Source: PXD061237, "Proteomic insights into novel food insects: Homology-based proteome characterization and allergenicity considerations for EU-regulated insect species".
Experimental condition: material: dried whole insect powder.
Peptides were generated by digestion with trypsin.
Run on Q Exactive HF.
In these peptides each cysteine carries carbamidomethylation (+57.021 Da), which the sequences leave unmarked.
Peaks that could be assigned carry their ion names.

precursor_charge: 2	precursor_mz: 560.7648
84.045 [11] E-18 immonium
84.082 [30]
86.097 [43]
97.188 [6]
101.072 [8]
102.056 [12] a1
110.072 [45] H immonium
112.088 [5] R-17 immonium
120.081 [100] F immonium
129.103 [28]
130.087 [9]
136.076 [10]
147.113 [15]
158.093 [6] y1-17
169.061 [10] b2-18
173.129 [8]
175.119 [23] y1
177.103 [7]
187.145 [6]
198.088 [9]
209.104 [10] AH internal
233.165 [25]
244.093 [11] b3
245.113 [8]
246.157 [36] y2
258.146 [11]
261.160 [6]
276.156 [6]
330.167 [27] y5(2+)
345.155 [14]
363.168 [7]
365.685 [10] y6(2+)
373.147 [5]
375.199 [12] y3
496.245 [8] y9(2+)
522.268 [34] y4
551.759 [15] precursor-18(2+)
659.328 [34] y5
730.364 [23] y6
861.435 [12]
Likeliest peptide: EGGFAHFEAR [99%]
Calculated mass: 1119.5098 Da | Mass error: +4.7 ppm | Share of listed intensity explained: 61% | From protein: Ig-like domain-containing protein (GEV33_013353, A0A8J6L823) | Location: 6668-6677 | Observed mass: 1119.515 Da | Order taken from the database: none